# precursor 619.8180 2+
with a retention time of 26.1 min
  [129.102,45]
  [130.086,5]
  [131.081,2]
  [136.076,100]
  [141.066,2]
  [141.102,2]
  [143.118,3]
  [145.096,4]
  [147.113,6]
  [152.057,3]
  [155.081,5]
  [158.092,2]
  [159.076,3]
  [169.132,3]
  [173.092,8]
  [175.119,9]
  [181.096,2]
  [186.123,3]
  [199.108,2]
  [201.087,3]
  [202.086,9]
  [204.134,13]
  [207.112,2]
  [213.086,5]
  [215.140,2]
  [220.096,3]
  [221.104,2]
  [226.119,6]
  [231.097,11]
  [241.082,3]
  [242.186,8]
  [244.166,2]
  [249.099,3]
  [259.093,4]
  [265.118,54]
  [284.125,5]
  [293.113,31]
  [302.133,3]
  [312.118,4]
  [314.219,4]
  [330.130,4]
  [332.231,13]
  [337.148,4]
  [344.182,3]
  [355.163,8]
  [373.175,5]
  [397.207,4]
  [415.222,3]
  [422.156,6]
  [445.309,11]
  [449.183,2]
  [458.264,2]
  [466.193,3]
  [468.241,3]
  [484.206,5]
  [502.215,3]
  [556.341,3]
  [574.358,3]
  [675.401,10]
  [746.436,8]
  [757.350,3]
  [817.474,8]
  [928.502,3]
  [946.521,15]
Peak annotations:
129.102	y1-H2O
130.086	y1-NH3
136.076	imm(Y)
145.096	int AT-CO
147.113	y1
155.081	int AT-H2O
173.092	int AT
186.123	y2-H2O
201.087	int EA
204.134	y2
213.086	int TE-H2O
231.097	int TE
241.082	int EE-H2O
242.186	int LK
259.093	int EE
265.118	a2
284.125	int ATE-H2O
293.113	b2
302.133	int ATE
312.118	int EEA-H2O
314.219	y3-H2O
330.130	int EEA
332.231	y3
344.182	int TEL
415.222	int ATEL
422.156	b3
445.309	y4
556.341	y5-H2O
574.358	y5
675.401	y6
746.436	y7
817.474	y8
928.502	y9-H2O
946.521	y9
Assignment: YEEAATELKGK
Match probability: 99%
Formula: C54H87N13O20
Bonds covered: 9 of 10
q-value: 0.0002

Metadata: Sample conditions: material: conidial surface peptides (trypsin shaving); medium: potato dextrose agar. Digestion of the proteins employed trypsin. MS used: Q Exactive HF.